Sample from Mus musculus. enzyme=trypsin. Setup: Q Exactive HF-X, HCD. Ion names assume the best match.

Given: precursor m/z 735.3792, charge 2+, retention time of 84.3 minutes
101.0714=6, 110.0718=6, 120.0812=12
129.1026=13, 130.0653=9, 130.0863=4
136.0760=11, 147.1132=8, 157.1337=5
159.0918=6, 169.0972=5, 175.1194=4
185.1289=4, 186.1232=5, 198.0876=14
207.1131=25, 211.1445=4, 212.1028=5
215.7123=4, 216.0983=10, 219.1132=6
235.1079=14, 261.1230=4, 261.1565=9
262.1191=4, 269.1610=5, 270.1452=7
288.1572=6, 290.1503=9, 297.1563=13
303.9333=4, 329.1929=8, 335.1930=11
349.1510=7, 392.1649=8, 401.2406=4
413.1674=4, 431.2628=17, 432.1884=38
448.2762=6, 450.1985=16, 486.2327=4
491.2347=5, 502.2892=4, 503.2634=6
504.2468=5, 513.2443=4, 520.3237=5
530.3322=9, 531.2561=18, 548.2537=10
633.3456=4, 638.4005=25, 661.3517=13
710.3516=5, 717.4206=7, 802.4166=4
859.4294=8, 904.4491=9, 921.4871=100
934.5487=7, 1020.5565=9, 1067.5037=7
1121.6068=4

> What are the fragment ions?
immonium F 120.0812, y1-18 129.1026, y1-17 130.0863, immonium Y 136.0760, y1 147.1132, int(NT-18) 198.0876, a2 207.1131, int(NT) 216.0983, b2 235.1079, int(PY) 261.1230, y2 261.1565, int(FN) 262.1191, b3 349.1510, int(PYM) 392.1649, y4 431.2628, b4-18 432.1884, b4 450.1985, int(VPYM) 491.2347, y5 530.3322, b5-18 531.2561, int(PYMVG) 548.2537, y8 921.4871, y9 1020.5565, y10 1121.6068

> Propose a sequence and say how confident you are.
SFNTVPYMVGINK
Probability correct: 0.99
Close rivals: nothing close

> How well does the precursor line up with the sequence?
We calculate m/z 735.3765, so the error is +3.7 ppm.